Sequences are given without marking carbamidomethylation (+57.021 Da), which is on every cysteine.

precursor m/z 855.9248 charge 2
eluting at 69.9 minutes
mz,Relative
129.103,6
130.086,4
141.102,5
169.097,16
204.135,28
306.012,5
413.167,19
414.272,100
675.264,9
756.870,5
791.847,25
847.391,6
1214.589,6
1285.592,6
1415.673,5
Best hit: GAAPAEDFDYFIPLGK (0.60)
Precursor neutral mass: 1709.835 Da
Matched peaks: [(129.103, "y1-H2O"), (130.086, "y1-NH3"), (141.102, "AP-CO internal"), (169.097, "AP internal"), (204.135, "y2"), (413.167, "PAED internal"), (414.272, "y4"), (675.264, "PAEDFD internal"), (1214.589, "y10")]

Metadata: The sample analysed here came from Brucella abortus. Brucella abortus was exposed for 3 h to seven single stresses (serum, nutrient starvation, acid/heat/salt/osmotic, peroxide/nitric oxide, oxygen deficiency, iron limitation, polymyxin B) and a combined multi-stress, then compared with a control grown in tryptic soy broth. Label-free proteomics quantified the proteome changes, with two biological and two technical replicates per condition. Conditions of this sample: strain: 104-M; material: cells. Digestion enzyme: trypsin. The instrument in this experiment was Q Exactive.